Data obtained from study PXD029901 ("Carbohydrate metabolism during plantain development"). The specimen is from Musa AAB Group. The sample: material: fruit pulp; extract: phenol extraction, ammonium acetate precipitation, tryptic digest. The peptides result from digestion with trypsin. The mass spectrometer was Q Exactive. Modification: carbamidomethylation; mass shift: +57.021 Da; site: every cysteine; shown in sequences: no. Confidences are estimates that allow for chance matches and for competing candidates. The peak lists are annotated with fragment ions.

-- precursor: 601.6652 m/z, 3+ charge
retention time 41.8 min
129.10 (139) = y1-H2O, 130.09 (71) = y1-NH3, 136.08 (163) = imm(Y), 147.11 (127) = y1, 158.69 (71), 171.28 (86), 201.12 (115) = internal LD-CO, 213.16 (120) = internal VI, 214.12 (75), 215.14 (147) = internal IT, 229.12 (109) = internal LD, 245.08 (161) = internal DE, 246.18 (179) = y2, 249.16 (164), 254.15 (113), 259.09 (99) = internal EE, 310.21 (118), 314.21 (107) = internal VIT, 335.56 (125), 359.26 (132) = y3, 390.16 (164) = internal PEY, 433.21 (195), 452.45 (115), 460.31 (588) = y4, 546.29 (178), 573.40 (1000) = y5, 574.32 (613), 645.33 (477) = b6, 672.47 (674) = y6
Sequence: APEYLALDEEVITLVK
Posterior probability: 90%
Modifications: none | Elemental formula: C83H135N17O27 | Precursor mass error: +1.4 ppm | Backbone bonds with an ion: 7 of 15 | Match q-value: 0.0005 | Measured neutral mass: 1801.974 Da